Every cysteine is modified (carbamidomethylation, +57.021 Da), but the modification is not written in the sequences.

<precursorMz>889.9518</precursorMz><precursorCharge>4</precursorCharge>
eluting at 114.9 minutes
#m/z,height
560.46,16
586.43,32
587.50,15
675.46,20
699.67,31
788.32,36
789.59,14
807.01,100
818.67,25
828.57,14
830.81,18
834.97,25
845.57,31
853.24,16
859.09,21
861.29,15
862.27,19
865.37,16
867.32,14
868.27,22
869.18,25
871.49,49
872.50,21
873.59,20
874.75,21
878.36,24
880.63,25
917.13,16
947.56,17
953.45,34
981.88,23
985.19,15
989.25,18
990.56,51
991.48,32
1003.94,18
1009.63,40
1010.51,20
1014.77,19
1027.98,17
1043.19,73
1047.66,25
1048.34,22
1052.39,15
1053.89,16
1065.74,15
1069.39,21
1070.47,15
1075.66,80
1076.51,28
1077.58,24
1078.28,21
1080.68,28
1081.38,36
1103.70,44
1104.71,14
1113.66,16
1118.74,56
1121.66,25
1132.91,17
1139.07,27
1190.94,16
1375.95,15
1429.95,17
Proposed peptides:
#1 AASSLTGDN(+0.98)ATIPNHKDITDQLDYEGELGIVIGK | possible, 50%
#2 AASSLTGDNATIPNHKDITDQLDYEGELGIVIGK via the M+1 peak | unlikely, 30%
#3 something unlisted | unlikely, 20%
Interpreted peaks under the best match:
mz,ion
560.46,a7+
586.43,y6+
587.50,y6+ M+1
675.46,a8+ or b20+++
699.67,y7+
828.57,y8+
871.49,b10-H2O+
990.56,b11+
991.48,b11+ M+1
1014.77,y10+
1053.89,y19++
1103.70,b12+
1104.71,b12+ M+1
1118.74,b32+++
1190.94,b23++
1429.95,b27++

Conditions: The sample originates from Staphylococcus aureus subsp. aureus str. Newman. Recorded for this sample: strain: Newman; material: cells; medium: chemically defined medium without methionine; treatment: methionine addition after methionine deprivation; dose: 10 mM methionine; time: 60 min after methionine addition; method: Orbitrap Elite, label-free. Digested with trypsin. These are CID spectra. MS2 resolution: low (0.5 m/z tolerance).